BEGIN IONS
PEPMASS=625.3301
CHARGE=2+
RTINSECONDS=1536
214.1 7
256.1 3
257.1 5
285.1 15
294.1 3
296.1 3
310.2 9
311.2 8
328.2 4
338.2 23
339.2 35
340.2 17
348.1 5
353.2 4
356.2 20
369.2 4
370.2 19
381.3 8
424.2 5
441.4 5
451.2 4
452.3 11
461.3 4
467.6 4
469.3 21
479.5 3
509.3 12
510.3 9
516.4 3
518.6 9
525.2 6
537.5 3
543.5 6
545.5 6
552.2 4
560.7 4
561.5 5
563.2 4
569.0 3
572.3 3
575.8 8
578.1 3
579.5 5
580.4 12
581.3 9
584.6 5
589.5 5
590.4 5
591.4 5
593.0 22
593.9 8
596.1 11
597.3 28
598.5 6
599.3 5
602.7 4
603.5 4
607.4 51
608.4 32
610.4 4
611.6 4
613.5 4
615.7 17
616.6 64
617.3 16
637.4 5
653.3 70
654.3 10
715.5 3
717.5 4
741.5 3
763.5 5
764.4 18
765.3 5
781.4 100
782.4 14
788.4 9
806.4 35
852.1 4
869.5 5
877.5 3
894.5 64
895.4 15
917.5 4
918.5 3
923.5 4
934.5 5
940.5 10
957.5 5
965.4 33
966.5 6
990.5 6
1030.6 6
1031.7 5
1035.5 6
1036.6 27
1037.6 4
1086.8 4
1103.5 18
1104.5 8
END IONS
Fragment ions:
310.2 → y2
381.3 → y3
509.3 → y4
653.3 → y6
781.4 → y7
894.5 → y8
965.4 → y9
1036.6 → y10
214.1 → b2
285.1 → b3
356.2 → b4
469.3 → b5
597.3 → b6
741.5 → b8
869.5 → b9
940.5 → b10
1103.5 → b11
763.5 → y7-H2O
764.4 → y7-NH3
338.2 → b4-H2O
339.2 → b4-NH3
451.2 → b5-H2O
452.3 → b5-NH3
580.4 → b6-NH3
637.4 → b7-NH3
923.5 → b10-NH3
257.1 → a3
328.2 → a4
616.6 → p-H2O²⁺
598.5 → b6 M+1
765.3 → y7-NH3 M+1
782.4 → y7 M+1
895.4 → y8 M+1
966.5 → y9 M+1
1037.6 → y10 M+1
1104.5 → b11 M+1
Match: VNAAIQGSQAYK
Match probability: 99%
PTMs: none
Formula: C54H88N16O18
Precursor error: -0.5 ppm
Intensity explained: 59%
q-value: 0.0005
Precursor neutral mass: 1248.646 Da
Residues the ladder does not order: V1-N2, G7-S8

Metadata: Proteolytic enzyme: trypsin. Precursors were fragmented using CID; instrument: LTQ Orbitrap Velos. Fragment m/z values are accurate only to about 0.5.